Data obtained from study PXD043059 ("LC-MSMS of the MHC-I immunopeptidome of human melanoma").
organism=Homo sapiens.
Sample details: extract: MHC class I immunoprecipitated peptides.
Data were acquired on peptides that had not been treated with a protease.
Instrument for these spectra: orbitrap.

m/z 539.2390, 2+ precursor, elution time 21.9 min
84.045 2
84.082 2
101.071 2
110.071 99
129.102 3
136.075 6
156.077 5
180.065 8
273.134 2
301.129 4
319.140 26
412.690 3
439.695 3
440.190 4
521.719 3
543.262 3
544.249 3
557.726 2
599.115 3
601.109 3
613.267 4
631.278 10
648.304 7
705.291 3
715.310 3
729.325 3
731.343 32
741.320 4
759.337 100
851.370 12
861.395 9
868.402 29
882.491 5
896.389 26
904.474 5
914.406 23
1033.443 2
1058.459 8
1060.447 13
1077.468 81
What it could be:
1) TDRGGGSQHY - very high
Chemical formula: C43H64N16O17; Monoisotopic mass: 1076.4635 Da; Error: -0.1 ppm; Explained intensity: 79%; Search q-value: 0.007; Order not shown by the fragments: T1-D2
Peak labels: Imm-Q-NH3 84.045 | Imm-Q 101.071 | Imm-H 110.071 | Imm-Y 136.075 | y2-H2O 301.129 | y2 319.140 | b9-H2O++ 439.695 | b9-NH3++ 440.190 | b6 544.249 | b7-H2O 613.267 | b7 631.278 | y7 705.291 | a8 731.343 | b8-H2O 741.320 | b8 759.337 | y8 861.395 | a9 868.402 | b9 896.389 | parent 1077.468